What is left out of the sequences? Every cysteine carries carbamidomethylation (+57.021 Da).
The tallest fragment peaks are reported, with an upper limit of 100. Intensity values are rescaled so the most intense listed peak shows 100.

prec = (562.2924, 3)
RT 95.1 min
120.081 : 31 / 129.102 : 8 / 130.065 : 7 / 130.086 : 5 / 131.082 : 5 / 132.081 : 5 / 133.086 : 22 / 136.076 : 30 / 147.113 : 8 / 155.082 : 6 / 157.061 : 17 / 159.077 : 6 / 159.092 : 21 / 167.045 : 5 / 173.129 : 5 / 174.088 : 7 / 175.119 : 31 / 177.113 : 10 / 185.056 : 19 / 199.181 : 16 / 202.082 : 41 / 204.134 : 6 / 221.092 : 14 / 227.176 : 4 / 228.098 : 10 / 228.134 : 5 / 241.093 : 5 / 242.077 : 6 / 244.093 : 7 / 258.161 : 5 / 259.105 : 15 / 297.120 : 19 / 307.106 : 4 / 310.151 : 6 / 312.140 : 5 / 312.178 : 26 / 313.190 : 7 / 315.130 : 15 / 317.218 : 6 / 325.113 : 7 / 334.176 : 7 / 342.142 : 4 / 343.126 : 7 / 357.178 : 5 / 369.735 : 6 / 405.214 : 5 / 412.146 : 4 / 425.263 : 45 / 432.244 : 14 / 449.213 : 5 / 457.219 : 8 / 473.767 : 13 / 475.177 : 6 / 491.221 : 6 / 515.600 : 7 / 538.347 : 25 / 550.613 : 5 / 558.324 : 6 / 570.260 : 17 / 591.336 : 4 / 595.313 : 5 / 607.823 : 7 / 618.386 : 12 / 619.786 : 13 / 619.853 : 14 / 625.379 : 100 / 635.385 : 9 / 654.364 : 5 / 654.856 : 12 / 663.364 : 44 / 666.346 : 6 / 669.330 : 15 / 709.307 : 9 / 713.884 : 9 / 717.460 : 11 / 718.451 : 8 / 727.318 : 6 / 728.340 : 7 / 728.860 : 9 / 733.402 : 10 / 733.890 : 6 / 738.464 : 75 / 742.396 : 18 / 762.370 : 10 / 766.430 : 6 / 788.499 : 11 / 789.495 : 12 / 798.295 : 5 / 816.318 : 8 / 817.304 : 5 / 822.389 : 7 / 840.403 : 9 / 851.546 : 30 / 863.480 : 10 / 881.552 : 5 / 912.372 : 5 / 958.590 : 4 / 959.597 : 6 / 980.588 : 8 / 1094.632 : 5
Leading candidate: SNGTSGSNELLSILHR - 0.99
Modified residues: none
Chemical formula: C69H117N23O26
Theoretical neutral mass: 1683.8540 Da
Cleavages seen: 14 of 15
Organism: Saccharomyces cerevisiae
Measured neutral mass: 1683.855 Da
Stretches of unproven order: S1-N2
Assignments: 131.082 -> int(GT-CO); 159.077 -> int(GT); 174.088 -> a2; 175.119 -> y1; 185.056 -> b2-NH3; 199.181 -> int(LL-CO); 202.082 -> b2; 227.176 -> int(LL); 241.093 -> b3-H2O; 242.077 -> b3-NH3; 244.093 -> int(NE); 259.105 -> b3; 312.178 -> y2; 313.190 -> y5++; 342.142 -> b4-H2O; 343.126 -> b4-NH3; 357.178 -> int(NEL); 369.735 -> y6++; 425.263 -> y3; 538.347 -> y4; 591.336 -> y10++; 619.853 -> y11++; 625.379 -> y5; 654.364 -> y12-H2O++; 654.856 -> y12-NH3++; 663.364 -> y12++; 713.884 -> y13++; 733.890 -> y14-NH3++; 738.464 -> y6; 742.396 -> y14++; 816.318 -> b9-H2O; 817.304 -> b9-NH3; 851.546 -> y7; 980.588 -> y8; 1094.632 -> y9

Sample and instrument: The specimen is from Saccharomyces cerevisiae. Sample conditions: treatment: anti-FLAG pull-down (bait Xrn1-FLAG); extract: SDS-PAGE in-gel tryptic digest. The sample was digested using trypsin. Peptides were fragmented with HCD and the spectra were recorded on Q Exactive.